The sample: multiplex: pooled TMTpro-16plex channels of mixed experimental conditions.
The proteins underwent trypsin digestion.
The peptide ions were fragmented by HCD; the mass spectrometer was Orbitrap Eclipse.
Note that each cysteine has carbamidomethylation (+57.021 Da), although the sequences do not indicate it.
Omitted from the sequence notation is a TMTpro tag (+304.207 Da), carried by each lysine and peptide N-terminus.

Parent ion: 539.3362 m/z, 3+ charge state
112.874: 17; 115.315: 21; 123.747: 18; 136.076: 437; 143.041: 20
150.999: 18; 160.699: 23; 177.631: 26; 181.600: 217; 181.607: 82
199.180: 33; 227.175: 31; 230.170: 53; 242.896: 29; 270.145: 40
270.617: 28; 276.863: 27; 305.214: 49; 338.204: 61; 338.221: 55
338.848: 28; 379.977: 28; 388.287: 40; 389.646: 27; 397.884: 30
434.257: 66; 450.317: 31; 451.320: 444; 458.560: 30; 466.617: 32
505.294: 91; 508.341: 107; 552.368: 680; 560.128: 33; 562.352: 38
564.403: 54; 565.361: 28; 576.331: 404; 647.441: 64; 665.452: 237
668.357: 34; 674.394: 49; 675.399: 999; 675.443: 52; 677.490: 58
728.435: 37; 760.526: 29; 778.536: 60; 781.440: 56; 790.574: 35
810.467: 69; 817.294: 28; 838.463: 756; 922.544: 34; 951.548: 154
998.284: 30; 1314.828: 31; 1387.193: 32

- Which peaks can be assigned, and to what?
  y1 +K (451.320), y2 +T (552.368), y3 +L (665.452), y4 +L (778.536), b1 +E (434.257), b2 +A (505.294), b3 +A (576.331), b4 +V (675.399), b5 +Y (838.463), b6 +L (951.548), y3-18 (647.441), y4-18 (760.526), a5 (810.467), internal LL-28 (199.180), internal LL (227.175), imm Y (136.076), tag ion (305.214)

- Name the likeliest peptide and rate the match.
  EAAVYLLTK
Assignment confidence: confident
Competing matches: none

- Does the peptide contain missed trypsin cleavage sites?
  No missed sites.

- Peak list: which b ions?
  b1, b2, b3, b4, b5 and b6.

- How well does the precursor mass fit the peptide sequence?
  theoretical_mz=539.3353; error=+1.6 ppm.